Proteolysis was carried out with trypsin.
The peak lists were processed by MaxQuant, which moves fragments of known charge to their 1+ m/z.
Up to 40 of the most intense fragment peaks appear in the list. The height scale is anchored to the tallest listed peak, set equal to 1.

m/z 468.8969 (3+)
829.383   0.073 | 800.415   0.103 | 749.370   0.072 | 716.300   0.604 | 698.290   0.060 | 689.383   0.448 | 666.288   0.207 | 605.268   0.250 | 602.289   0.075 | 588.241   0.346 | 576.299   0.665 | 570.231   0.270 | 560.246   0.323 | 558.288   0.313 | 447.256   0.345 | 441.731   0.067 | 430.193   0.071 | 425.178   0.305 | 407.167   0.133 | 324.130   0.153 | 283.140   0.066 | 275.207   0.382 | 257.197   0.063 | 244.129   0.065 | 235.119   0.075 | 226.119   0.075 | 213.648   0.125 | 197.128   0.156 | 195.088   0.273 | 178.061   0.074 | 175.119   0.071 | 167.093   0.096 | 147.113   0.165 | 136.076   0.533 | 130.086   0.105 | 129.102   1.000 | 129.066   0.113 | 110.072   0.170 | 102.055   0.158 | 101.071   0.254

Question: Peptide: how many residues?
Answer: Residue count: 12.

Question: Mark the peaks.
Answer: 101.071 -> immonium Q, 102.055 -> immonium E, 110.072 -> immonium H, 129.102 -> y1-H2O, 130.086 -> y1-NH3, 136.076 -> immonium Y, 147.113 -> y1, 167.093 -> a2, 195.088 -> b2, 244.129 -> internal-DK, 257.197 -> y2-H2O, 275.207 -> y2, 324.130 -> b3, 407.167 -> b4-H2O, 425.178 -> b4, 430.193 -> internal-EGDK, 447.256 -> y4, 558.288 -> y5-H2O, 560.246 -> a5, 570.231 -> b5-H2O, 576.299 -> y5, 588.241 -> b5, 689.383 -> y6, 698.290 -> b6-H2O, 716.300 -> b6, 800.415 -> y7-NH3, 829.383 -> b7

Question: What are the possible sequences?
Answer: GHETYQIEGDKK
Probability: 0.99
Not ruled out: nothing close

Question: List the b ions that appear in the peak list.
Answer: b2, b3, b4, b5, b6 and b7.

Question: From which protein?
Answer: UDP-N-acetylmuramoyl-L-alanyl-D-glutamate--2,6-diaminopimelate ligase MurE homolog, chloroplastic (LOC104229199, A0A1U7X0U0, Nicotiana sylvestris), residues 719 to 730 (other genes whose proteins hold it: 2).